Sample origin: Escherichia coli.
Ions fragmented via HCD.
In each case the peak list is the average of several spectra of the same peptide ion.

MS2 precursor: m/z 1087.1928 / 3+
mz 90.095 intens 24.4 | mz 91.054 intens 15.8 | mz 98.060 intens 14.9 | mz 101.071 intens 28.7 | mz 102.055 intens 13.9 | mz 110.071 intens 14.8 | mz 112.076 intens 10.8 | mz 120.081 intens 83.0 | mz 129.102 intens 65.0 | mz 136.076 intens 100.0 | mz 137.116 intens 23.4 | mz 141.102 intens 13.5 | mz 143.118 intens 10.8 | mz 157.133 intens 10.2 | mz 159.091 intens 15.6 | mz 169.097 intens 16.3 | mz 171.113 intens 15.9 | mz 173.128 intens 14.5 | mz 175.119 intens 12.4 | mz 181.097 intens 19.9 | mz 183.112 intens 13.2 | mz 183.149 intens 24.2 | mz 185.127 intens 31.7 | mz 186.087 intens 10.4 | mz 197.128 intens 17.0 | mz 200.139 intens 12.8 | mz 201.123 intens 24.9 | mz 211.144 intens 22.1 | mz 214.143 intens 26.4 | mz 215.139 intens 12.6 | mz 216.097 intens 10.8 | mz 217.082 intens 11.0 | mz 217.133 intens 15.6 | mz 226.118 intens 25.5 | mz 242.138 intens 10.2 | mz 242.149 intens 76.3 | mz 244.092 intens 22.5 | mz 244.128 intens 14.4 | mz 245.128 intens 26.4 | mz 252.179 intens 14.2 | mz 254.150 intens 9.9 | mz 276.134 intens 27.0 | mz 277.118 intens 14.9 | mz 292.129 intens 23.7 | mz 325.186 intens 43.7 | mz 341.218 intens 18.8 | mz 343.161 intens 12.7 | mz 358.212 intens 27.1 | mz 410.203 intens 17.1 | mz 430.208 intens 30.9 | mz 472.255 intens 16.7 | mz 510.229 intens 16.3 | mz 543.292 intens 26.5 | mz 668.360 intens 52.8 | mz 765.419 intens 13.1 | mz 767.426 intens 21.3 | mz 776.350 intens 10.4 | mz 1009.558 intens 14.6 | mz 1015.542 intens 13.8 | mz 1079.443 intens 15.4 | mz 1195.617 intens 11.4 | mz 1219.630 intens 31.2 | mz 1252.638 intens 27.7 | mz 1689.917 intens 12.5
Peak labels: 102.055 a1 | 120.081 imm F | 136.076 imm Y | 185.127 y1 | 242.149 y2 | 244.092 GGE internal | 325.186 PIN internal | 472.255 PINF internal | 510.229 b5-H2O | 543.292 PINFA internal | 668.360 y6 | 767.426 y7 | 1009.558 y9 | 1079.443 b9 | 1195.617 y11 | 1252.638 y12
Peptide: EGNNLYC(cam)EVPINFAMAALGGEIEVPTLDGR(+10)
ID confidence: 90%
Modified residues: carbamidomethylation on C7 and a heavy SILAC label on R30
Elemental formula: C135[13C]6H221N33[15N]4O47S2
Calculated monoisotopic mass: 3258.5565 Da
Share of listed intensity explained: 39%
Bond coverage: 8 of 29
Protein: Chaperone protein DnaJ (dnaJ, P08622)
Taxon: Escherichia coli